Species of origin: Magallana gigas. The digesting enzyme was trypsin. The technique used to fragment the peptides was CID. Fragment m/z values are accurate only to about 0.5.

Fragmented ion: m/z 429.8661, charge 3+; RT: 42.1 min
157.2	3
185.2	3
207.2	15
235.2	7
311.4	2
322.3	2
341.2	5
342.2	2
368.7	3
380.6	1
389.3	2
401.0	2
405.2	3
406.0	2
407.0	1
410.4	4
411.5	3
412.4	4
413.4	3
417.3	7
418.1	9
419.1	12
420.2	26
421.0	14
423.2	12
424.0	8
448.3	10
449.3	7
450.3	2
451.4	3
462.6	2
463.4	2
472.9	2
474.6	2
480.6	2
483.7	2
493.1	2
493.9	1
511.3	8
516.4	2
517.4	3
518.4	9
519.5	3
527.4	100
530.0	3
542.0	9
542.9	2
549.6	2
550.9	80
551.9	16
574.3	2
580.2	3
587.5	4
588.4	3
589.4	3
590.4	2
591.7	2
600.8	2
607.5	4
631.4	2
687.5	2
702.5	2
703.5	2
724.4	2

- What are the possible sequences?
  {"SFSKEEEEFR": 0.98}

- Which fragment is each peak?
  527.4 y8 2+; 420.2 y6 2+; 207.2 a2; 419.1 b7 2+; 518.4 y8-H2O 2+; 235.2 b2; 580.2 y4; 600.8 y9 2+